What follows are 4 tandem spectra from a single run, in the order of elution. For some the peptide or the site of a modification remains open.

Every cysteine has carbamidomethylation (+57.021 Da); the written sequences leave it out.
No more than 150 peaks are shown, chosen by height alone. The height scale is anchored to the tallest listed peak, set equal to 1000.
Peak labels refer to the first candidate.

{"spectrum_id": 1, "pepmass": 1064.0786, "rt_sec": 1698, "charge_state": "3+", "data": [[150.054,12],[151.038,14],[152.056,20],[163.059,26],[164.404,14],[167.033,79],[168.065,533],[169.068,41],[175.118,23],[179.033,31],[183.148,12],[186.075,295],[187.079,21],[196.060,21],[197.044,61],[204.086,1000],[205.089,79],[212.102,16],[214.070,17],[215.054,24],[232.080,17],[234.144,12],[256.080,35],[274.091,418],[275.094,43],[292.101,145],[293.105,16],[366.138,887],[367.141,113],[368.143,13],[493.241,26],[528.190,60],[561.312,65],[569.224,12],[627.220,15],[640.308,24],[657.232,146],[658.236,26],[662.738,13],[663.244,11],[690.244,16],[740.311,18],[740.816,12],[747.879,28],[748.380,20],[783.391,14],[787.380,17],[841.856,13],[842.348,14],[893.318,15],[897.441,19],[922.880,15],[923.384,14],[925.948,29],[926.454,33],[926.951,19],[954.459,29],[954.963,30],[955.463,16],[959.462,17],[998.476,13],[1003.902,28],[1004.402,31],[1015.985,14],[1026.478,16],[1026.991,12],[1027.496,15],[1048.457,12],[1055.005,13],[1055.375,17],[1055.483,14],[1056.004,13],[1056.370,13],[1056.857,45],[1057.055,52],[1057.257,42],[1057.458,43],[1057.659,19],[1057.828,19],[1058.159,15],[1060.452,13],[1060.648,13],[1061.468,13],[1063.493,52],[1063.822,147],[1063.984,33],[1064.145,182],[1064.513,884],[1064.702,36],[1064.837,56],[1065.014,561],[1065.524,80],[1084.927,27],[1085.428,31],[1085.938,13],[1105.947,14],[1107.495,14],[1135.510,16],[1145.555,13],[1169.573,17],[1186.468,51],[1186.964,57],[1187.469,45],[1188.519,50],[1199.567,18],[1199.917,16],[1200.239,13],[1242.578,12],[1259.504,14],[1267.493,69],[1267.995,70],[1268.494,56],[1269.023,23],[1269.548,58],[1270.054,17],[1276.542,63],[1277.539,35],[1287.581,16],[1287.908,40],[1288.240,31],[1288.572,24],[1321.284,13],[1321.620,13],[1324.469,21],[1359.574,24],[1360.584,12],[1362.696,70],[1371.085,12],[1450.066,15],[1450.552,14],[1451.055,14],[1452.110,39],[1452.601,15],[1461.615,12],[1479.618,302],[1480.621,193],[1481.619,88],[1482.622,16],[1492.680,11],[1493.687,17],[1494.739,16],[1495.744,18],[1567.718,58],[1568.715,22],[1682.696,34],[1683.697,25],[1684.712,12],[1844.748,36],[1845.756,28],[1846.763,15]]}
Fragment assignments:
- 493.241: y4
- 640.308: y5
- 787.380: y6
- 1048.457: y8
- 168.065: oxonium HexNAc-2H2O
- 186.075: oxonium HexNAc-H2O
- 204.086: oxonium HexNAc
- 274.091: oxonium NeuAc-H2O
- 292.101: oxonium NeuAc
- 366.138: oxonium HexHexNAc
- 528.190: oxonium Hex2HexNAc
- 657.232: oxonium HexHexNAcNeuAc
- 740.311: Y1(2+)
- 841.856: Y2(2+)
- 922.880: Y3(2+)
- 1003.902: Y4(2+)
- 1084.927: Y5(2+)
- 1276.542: Y0
- 1479.618: Y1
- 1682.696: Y2
- 1844.748: Y3
- 169.068: oxonium HexNAc-2H2O iso1
- 187.079: oxonium HexNAc-H2O iso1
- 205.089: oxonium HexNAc iso1
- 275.094: oxonium NeuAc-H2O iso1
- 293.105: oxonium NeuAc iso1
- 367.141: oxonium HexHexNAc iso1
- 368.143: oxonium HexHexNAc iso2
- 658.236: oxonium HexHexNAcNeuAc iso1
- 740.816: Y1(2+) iso1
- 923.384: Y3(2+) iso1
- 1004.402: Y4(2+) iso1
- 1085.428: Y5(2+) iso1
- 1085.938: Y5(2+) iso2
- 1277.539: Y0 iso1
- 1480.621: Y1 iso1
- 1481.619: Y1 iso2
- 1482.622: Y1 iso3
- 1683.697: Y2 iso1
- 1684.712: Y2 iso2
- 1845.756: Y3 iso1
- 1846.763: Y3 iso2
Proposed peptide: NNCTFFSCVK and an N-glycan of composition HexNAc4Hex5NeuAc1 (+1913.677 Da), position not fixed by the fragments [90%]
Measured neutral mass: 3189.214 Da

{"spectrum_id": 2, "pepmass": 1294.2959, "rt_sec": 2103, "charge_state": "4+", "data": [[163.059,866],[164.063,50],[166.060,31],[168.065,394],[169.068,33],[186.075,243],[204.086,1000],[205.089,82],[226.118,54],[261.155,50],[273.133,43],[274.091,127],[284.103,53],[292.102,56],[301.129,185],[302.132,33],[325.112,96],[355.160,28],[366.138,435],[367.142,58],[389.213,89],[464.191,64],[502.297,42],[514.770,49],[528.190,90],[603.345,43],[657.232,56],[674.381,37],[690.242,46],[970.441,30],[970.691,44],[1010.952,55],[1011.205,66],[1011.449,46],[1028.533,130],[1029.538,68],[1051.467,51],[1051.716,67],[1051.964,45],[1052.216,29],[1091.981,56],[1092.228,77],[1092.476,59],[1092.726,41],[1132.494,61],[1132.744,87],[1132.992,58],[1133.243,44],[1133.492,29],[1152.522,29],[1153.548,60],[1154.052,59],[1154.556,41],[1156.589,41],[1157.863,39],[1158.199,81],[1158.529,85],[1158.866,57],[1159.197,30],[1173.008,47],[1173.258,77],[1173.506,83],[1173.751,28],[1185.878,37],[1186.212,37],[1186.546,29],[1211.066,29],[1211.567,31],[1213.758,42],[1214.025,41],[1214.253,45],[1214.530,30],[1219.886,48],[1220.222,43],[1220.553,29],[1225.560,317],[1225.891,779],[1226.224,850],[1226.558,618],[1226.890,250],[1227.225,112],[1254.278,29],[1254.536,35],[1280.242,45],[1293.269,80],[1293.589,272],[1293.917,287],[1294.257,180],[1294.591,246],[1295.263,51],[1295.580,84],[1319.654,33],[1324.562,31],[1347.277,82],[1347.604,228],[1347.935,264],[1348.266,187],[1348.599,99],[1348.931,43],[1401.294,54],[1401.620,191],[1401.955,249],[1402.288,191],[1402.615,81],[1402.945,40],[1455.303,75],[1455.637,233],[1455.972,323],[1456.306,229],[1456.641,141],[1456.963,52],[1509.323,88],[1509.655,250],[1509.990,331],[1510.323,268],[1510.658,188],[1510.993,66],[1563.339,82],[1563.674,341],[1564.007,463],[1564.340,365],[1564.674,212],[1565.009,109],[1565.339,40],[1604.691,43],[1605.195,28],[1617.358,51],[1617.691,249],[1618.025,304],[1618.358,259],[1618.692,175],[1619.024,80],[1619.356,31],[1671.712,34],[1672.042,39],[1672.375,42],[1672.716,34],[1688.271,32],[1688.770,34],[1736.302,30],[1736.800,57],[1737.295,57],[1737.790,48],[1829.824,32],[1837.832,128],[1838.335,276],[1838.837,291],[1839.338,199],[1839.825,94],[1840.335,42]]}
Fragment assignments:
- 261.155: y2
- 389.213: y4
- 502.297: y5
- 603.345: y6
- 674.381: y7
- 1028.533: y10
- 514.770: y10(2+)
- 1156.589: y12
- 1319.654: y13
- 1153.548: y22(2+)
- 1211.066: y23(2+)
- 301.129: b2
- 464.191: b3
- 1051.467: b8
- 1324.562: b11
- 1010.952: b17-NH3(2+)
- 1214.025: b21-NH3(2+)
- 273.133: a2
- 168.065: oxonium HexNAc-2H2O
- 186.075: oxonium HexNAc-H2O
- 204.086: oxonium HexNAc
- 366.138: oxonium HexHexNAc
- 528.190: oxonium Hex2HexNAc
- 1157.863: Y0(3+)
- 1225.560: Y1(3+)
- 1347.277: Y3(3+)
- 1401.294: Y4(3+)
- 1455.303: Y5(3+)
- 1736.302: Y0(2+)
- 1837.832: Y1(2+)
- 226.118: internal PQ
- 302.132: internal EAT
- 355.160: internal PQE
- 169.068: oxonium HexNAc-2H2O iso1
- 205.089: oxonium HexNAc iso1
- 367.142: oxonium HexHexNAc iso1
- 1011.449: b17-NH3(2+) iso1
- 1029.538: y10 iso1
- 1154.052: y22(2+) iso1
- 1154.556: y22(2+) iso2
- 1158.199: Y0(3+) iso1
- 1158.529: Y0(3+) iso2
- 1158.866: Y0(3+) iso3
- 1211.567: y23(2+) iso1
- 1214.530: b21-NH3(2+) iso1
- 1225.891: Y1(3+) iso1
- 1226.224: Y1(3+) iso2
- 1226.558: Y1(3+) iso3
- 1347.604: Y3(3+) iso1
- 1347.935: Y3(3+) iso2
- 1348.266: Y3(3+) iso3
- 1401.620: Y4(3+) iso1
- 1401.955: Y4(3+) iso2
- 1402.288: Y4(3+) iso3
- 1455.637: Y5(3+) iso1
- 1455.972: Y5(3+) iso2
- 1456.306: Y5(3+) iso3
- 1736.800: Y0(2+) iso1
- 1737.295: Y0(2+) iso2
- 1737.790: Y0(2+) iso3
- 1838.335: Y1(2+) iso1
- 1838.837: Y1(2+) iso2
- 1839.338: Y1(2+) iso3
Proposed peptide: YHYNCSLLDGTQLFTSHDYGAPQEATLGANK carrying about 1703 Da of N-glycan of unsettled composition [90%]
Measured neutral mass: 5173.154 Da

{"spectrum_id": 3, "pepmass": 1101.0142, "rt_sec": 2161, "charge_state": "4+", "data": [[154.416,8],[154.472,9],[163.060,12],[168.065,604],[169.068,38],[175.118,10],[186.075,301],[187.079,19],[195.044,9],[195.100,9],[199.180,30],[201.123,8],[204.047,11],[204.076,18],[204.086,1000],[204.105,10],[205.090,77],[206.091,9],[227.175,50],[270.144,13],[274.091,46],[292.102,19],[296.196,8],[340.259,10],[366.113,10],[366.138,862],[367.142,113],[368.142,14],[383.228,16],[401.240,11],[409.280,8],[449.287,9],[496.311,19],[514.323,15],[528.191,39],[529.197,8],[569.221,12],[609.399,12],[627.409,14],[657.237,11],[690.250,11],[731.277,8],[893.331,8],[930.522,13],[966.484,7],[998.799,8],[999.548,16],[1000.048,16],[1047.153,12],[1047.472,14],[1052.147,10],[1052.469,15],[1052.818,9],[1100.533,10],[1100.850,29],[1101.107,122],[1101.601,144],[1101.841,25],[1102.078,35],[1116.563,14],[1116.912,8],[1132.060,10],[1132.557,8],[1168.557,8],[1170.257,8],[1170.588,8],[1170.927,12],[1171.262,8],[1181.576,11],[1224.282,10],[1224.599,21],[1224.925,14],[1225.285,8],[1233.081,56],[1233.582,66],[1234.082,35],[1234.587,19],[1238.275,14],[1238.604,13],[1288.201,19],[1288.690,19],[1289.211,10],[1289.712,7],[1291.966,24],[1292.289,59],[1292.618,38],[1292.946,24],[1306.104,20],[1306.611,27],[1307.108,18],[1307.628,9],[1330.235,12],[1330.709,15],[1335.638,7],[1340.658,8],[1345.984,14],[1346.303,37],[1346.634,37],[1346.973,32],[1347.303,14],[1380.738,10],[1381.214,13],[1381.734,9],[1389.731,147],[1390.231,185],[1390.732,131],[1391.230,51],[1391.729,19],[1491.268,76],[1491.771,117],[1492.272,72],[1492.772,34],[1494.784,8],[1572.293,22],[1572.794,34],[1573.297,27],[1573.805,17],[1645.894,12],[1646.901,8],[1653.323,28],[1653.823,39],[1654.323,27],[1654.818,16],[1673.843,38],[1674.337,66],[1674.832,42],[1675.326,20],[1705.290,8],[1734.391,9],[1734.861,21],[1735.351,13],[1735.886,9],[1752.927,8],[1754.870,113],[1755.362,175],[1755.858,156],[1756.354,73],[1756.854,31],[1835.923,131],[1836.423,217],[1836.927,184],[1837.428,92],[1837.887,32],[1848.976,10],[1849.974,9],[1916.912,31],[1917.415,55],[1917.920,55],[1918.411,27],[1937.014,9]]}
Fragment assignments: no assignments
Proposed peptide: unknown
Measured neutral mass: 4400.028 Da

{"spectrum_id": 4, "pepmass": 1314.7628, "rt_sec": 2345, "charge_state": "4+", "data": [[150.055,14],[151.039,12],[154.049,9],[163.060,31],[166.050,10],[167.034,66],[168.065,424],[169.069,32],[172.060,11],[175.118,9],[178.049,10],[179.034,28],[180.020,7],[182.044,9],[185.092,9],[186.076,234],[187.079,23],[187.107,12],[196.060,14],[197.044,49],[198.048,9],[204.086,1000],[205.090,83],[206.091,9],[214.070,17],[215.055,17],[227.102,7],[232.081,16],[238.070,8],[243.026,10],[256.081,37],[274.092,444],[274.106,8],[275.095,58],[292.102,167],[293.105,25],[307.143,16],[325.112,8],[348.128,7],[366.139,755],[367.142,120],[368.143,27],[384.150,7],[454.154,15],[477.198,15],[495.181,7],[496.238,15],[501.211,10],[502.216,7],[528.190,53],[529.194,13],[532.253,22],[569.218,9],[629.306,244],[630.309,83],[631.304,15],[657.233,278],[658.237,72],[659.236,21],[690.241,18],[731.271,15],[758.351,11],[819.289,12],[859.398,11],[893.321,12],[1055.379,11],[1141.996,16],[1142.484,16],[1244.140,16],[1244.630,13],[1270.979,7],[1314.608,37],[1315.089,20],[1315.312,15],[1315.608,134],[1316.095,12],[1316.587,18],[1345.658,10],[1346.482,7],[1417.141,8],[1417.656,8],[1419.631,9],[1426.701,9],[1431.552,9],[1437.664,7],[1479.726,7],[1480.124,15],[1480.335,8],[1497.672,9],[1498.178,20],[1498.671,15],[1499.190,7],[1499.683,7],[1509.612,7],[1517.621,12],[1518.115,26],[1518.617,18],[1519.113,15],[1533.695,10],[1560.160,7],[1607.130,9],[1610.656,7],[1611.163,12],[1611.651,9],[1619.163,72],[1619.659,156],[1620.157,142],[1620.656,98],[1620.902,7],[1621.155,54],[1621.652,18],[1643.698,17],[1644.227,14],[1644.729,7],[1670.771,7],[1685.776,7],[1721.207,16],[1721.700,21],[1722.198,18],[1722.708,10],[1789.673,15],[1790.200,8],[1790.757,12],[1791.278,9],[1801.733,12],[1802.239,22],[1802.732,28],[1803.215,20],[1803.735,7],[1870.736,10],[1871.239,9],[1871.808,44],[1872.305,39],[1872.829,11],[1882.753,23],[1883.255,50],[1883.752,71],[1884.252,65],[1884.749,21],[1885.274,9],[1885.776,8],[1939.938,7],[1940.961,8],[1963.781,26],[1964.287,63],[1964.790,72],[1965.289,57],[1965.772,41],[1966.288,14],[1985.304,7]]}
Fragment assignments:
- 307.143: y2
- 532.253: y4
- 629.306: y5
- 758.351: y6
- 859.398: y7
- 477.198: b4
- 168.065: oxonium HexNAc-2H2O
- 186.076: oxonium HexNAc-H2O
- 204.086: oxonium HexNAc
- 274.092: oxonium NeuAc-H2O
- 292.102: oxonium NeuAc
- 366.139: oxonium HexHexNAc
- 528.190: oxonium Hex2HexNAc
- 657.233: oxonium HexHexNAcNeuAc
- 1517.621: Y0(2+)
- 1619.163: Y1(2+)
- 1801.733: Y3(2+)
- 1882.753: Y4(2+)
- 1963.781: Y5(2+)
- 227.102: internal EP
- 169.069: oxonium HexNAc-2H2O iso1
- 187.079: oxonium HexNAc-H2O iso1
- 205.090: oxonium HexNAc iso1
- 206.091: oxonium HexNAc iso2
- 275.095: oxonium NeuAc-H2O iso1
- 293.105: oxonium NeuAc iso1
- 367.142: oxonium HexHexNAc iso1
- 368.143: oxonium HexHexNAc iso2
- 529.194: oxonium Hex2HexNAc iso1
- 630.309: y5 iso1
- 658.237: oxonium HexHexNAcNeuAc iso1
- 659.236: oxonium HexHexNAcNeuAc iso2
- 1518.115: Y0(2+) iso1
- 1518.617: Y0(2+) iso2
- 1519.113: Y0(2+) iso3
- 1619.659: Y1(2+) iso1
- 1620.157: Y1(2+) iso2
- 1620.656: Y1(2+) iso3
- 1802.239: Y3(2+) iso1
- 1802.732: Y3(2+) iso2
- 1883.255: Y4(2+) iso1
- 1883.752: Y4(2+) iso2
- 1884.252: Y4(2+) iso3
- 1964.287: Y5(2+) iso1
- 1964.790: Y5(2+) iso2
- 1965.289: Y5(2+) iso3
Proposed peptide: SPYEMFGDEEVM[+15.9949]CLNGNWTEPPQCK plus an N-glycan near 2222 Da; its composition is open [90%]
Measured neutral mass: 5255.022 Da

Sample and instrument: Digest: trypsin. The data were collected using HCD fragmentation.